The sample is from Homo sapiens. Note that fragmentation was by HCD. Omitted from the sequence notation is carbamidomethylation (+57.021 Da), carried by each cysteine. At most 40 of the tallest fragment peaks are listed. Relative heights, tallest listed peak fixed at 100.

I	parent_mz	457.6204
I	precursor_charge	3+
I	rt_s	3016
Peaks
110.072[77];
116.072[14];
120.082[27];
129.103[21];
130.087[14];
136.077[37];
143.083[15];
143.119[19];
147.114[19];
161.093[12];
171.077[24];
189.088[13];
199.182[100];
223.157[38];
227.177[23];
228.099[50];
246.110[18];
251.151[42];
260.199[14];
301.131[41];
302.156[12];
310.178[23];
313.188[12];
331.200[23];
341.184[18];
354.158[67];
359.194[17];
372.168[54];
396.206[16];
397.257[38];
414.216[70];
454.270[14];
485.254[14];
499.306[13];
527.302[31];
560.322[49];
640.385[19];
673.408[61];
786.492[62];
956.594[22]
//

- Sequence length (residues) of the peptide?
  12 residues.

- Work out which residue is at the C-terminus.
  Lysine, symbol K.

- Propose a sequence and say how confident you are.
    LLSTGIILYHLK - 99%

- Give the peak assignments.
  y1 147.114
y2 260.199
y3 397.257
y4 560.322
y5 673.408
y6 786.492
y8 956.594
b2 227.177
y1-H2O 129.103
y1-NH3 130.087
b5-H2O 454.270
a2 199.182
int. ST-CO 161.093
int. ST-H2O 171.077
int. ST 189.088
int. HL-CO 223.157
int. STG-H2O 228.099
int. STG 246.110
int. HL 251.151
int. YH 301.131
int. LSTG 359.194
int. LYH 414.216
int. ILYH 527.302
immonium H 110.072
immonium Y 136.077

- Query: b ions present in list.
  b2.

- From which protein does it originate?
  Kinesin-like protein KIF16B (KIF16B, Q96L93), residues 463 to 474.